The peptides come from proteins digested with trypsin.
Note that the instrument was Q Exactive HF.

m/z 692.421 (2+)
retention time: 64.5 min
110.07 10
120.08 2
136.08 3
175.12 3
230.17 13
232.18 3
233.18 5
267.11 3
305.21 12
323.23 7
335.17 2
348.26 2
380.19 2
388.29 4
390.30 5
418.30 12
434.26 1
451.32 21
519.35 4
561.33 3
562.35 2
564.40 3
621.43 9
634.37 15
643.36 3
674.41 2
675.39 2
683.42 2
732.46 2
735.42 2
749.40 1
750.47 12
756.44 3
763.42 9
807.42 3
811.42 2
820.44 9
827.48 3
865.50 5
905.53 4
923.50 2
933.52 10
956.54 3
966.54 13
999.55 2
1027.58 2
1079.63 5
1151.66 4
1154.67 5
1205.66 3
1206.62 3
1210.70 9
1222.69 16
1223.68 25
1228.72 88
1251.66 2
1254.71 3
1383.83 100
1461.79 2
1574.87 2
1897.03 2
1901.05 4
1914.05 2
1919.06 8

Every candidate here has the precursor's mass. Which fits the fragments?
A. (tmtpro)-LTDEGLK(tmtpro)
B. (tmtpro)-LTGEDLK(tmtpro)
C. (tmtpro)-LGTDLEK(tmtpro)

Candidate A, (tmtpro)-LTDEGLK(tmtpro). Matched b and y ions by option: 12 for A, 8 for B and 4 for C.

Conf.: 0.99
Assigned peaks:
cleaved tag: 305.21
a1: 390.30
b1: 418.30
y1: 451.32
b2: 519.35
y2: 564.40
y3: 621.43
b3: 634.37
parent-H2O^2: 683.42
y4-H2O: 732.46
a4: 735.42
y4: 750.47
b4: 763.42
b5: 820.44
y5: 865.50
a6: 905.53
b6: 933.52
y6: 966.54
parent: 1383.83